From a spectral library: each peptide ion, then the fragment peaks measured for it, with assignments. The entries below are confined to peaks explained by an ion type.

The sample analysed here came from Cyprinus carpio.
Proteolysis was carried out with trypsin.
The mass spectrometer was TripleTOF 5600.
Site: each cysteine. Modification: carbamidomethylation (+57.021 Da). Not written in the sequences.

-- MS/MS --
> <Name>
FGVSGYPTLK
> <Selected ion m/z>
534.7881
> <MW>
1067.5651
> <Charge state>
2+
120.081=20 (imm. F)
129.101=5 (y1-H2O)
136.076=4 (imm. Y)
205.097=19 (b2)
260.197=7 (y2)
276.172=5 (a3)
304.160=5 (b3)
440.289=8 (y4-H2O)
458.299=35 (y4)
621.358=8 (y5)
678.386=24 (y6)
765.412=100 (y7)
864.490=21 (y8)
921.506=25 (y9)
How sure: 0.99

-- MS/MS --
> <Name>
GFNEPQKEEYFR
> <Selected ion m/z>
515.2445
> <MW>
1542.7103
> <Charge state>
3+
120.082=44 (imm. F)
136.077=19 (imm. Y)
175.119=19 (y1)
177.104=73 (a2)
205.098=12 (b2)
226.117=20 (internal-PQ)
244.092=16 (internal-NE)
485.255=61 (y3)
491.244=12 (y7-H2O(2+))
491.733=16 (y7-NH3(2+))
548.772=100 (y8(2+))
596.276=19 (y4-H2O)
614.291=54 (y4)
661.805=28 (y10-NH3(2+))
670.320=49 (y10(2+))
725.337=16 (y5-H2O)
743.340=34 (y5)
871.419=44 (y6)
1096.539=57 (y8)
1207.593=36 (y9-H2O)
How sure: 0.99